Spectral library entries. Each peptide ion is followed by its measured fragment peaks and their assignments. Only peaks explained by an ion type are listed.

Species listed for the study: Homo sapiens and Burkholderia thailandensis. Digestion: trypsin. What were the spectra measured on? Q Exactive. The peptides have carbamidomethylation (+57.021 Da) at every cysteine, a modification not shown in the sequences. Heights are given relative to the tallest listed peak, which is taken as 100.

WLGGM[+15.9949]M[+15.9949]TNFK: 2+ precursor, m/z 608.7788
pk 120.081 10 immonium F
pk 129.103 5 y1-H2O+
pk 130.086 4 y1-NH3+
pk 147.113 6 y1+
pk 159.092 48 immonium W
pk 262.086 3 internal GGM[+15.9949]
pk 272.176 100 a2+
pk 294.181 5 y2+
pk 300.170 14 b2+
pk 357.193 2 b3+
pk 408.226 5 y3+
pk 459.195 3 y8++
pk 483.739 2 y9-CH4SO++
pk 509.272 7 y4+
pk 515.739 4 y9++
pk 592.308 3 y5-CH4SO+
pk 600.264 6 precursor-NH3++
pk 656.307 5 y5+
pk 739.340 2 y6-CH4SO+
pk 796.364 13 y7-CH4SO+
pk 803.342 2 y6+
pk 853.388 72 y8-CH4SO+
pk 860.365 6 y7+
pk 917.387 59 y8+
pk 966.472 14 y9-CH4SO+
pk 1030.471 13 y9+
Certainty: confident, 99%

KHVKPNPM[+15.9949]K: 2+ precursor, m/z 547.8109
pk 110.072 27 immonium H
pk 129.102 45 y1-H2O+
pk 147.113 6 y1+
pk 209.140 21 internal HV-CO
pk 237.134 32 internal HV
pk 245.096 5 internal PM[+15.9949]
pk 248.151 5 b2-H2O+
pk 249.134 6 b2-NH3+
pk 266.161 21 b2+
pk 294.147 4 y2+
pk 327.202 13 y3-CH4SO+
pk 347.221 10 b3-H2O+
pk 348.208 3 b3-NH3+
pk 365.229 34 b3+
pk 365.702 4 y6++
pk 373.192 4 y3-H2O+
pk 391.202 31 y3+
pk 401.245 5 b7++
pk 451.765 72 y8-CH4SO++
pk 474.758 9 b8++
pk 475.258 9 y8-NH3++
pk 483.763 100 y8++
pk 493.325 8 b4+
pk 515.811 62 precursor-CH4SO++
pk 538.300 15 y5-CH4SO+
pk 539.305 18 precursor-NH3++
pk 602.297 39 y5+
pk 666.396 20 y6-CH4SO+
pk 704.418 10 b6+
pk 713.371 4 y6-NH3+
pk 730.390 27 y6+
pk 765.463 25 y7-CH4SO+
pk 829.457 45 y7+
pk 902.515 11 y8-CH4SO+
pk 903.525 12 y8-CH4SO+ isotope
pk 966.522 15 y8+
Certainty: confident, 99%

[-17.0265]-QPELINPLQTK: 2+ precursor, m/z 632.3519
pk 101.071 2 immonium Q
pk 102.055 23 immonium E
pk 129.102 4 y1-H2O+
pk 130.086 3 y1-NH3+
pk 147.113 4 y1+
pk 181.097 8 a2+
pk 183.149 2 internal PL-CO
pk 184.108 1 internal NP-CO
pk 199.181 4 internal LI-CO
pk 209.092 21 b2+
pk 211.144 2 internal PL
pk 212.103 4 internal NP
pk 215.139 7 internal EL-CO
pk 225.123 1 internal EL-H2O
pk 227.176 2 internal LI
pk 228.134 4 internal IN
pk 230.114 1 internal QT
pk 230.149 2 y2-H2O+
pk 242.149 1 internal LQ
pk 243.134 12 internal EL
pk 248.160 13 y2+
pk 310.139 9 a3+
pk 325.187 6 internal INP
pk 338.135 100 b3+
pk 339.202 10 internal PLQ
pk 341.218 1 internal LIN
pk 358.208 8 y3-H2O+
pk 359.191 8 y3-NH3+
pk 376.219 13 y3+
pk 423.224 44 a4+
pk 433.209 3 b4-H2O+
pk 440.250 3 internal PLQT
pk 451.219 37 b4+
pk 453.246 8 internal NPLQ
pk 489.303 6 y4+
pk 536.308 7 a5+
pk 564.304 8 b5+
pk 568.346 3 y5-H2O+
pk 586.356 56 y5+
pk 678.345 1 b6+
pk 682.388 7 y6-H2O+
pk 683.376 9 y6-NH3+
pk 700.398 81 y6+
pk 775.400 1 b7+
pk 795.470 1 y7-H2O+
pk 796.462 2 y7-NH3+
pk 813.483 32 y7+
pk 926.567 4 y8+
pk 1055.613 3 y9+
Certainty: confident, 99%

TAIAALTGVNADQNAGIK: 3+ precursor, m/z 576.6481
pk 101.071 14 immonium Q
pk 129.102 33 y1-H2O+
pk 130.086 15 y1-NH3+
pk 141.066 12 internal TG-H2O
pk 145.097 92 a2+
pk 147.113 34 y1+
pk 157.097 11 internal GV
pk 157.134 17 internal AI-CO
pk 158.092 21 internal NA-CO
pk 159.077 10 internal TG
pk 173.092 94 b2+
pk 185.129 28 internal AI
pk 186.087 22 internal NA
pk 214.118 10 internal VN
pk 215.139 11 internal LT
pk 256.166 36 internal AIA
pk 258.145 7 internal TGV
pk 260.197 7 y2+
pk 268.166 10 b3-H2O+
pk 271.141 8 internal GVN
pk 286.176 37 b3+
pk 317.218 30 y3+
pk 327.203 7 internal AIAA
pk 339.203 20 b4-H2O+
pk 357.213 25 b4+
pk 372.187 7 internal TGVN
pk 388.255 24 y4+
pk 410.240 24 b5-H2O+
pk 428.251 34 b5+
pk 502.299 27 y5+
pk 523.326 12 b6-H2O+
pk 541.334 11 b6+
pk 613.330 29 y6-NH3+
pk 630.357 48 y6+
pk 681.393 26 b8-H2O+
pk 699.403 20 b8+
pk 745.384 100 y7+
pk 816.421 67 y8+
pk 913.438 26 y9-NH3+
pk 930.465 99 y9+
pk 1029.532 9 y10+
pk 1069.532 9 y11-NH3+
pk 1086.556 23 y11+
pk 1187.600 14 y12+
Certainty: confident, 99%

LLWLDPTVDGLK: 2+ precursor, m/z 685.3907
pk 129.102 4 y1-H2O+
pk 147.112 5 y1+
pk 159.092 100 immonium W
pk 199.181 47 a2+
pk 227.176 20 b2+
pk 272.176 24 internal LW-CO
pk 286.139 6 internal DGL
pk 300.169 18 internal LW
pk 317.218 15 y3+
pk 413.205 6 internal DPTV
pk 413.254 23 b3+
pk 415.198 7 internal WLD
pk 432.243 9 y4+
pk 526.341 5 b4+
pk 531.317 6 y5+
pk 563.792 10 y10-NH3++
pk 572.306 5 y10++
pk 711.403 6 y7-H2O+
pk 729.413 84 y7+
pk 844.441 58 y8+
pk 957.528 37 y9+
pk 1143.609 23 y10+
Certainty: confident, 99%

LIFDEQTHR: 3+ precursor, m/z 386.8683
pk 102.055 8 immonium E
pk 110.071 7 immonium H
pk 120.081 100 immonium F
pk 158.093 6 y1-NH3+
pk 175.119 42 y1+
pk 199.181 60 a2+
pk 227.175 10 b2+
pk 312.176 11 y2+
pk 326.661 9 y5-H2O++
pk 374.238 22 b3+
pk 393.180 9 y6++
pk 413.222 16 y3+
pk 466.714 26 y7++
pk 523.269 5 y4-H2O+
pk 541.286 17 y4+
pk 652.320 8 y5-H2O+
pk 670.329 29 y5+
pk 785.353 41 y6+
pk 932.414 7 y7+
Certainty: confident, 99%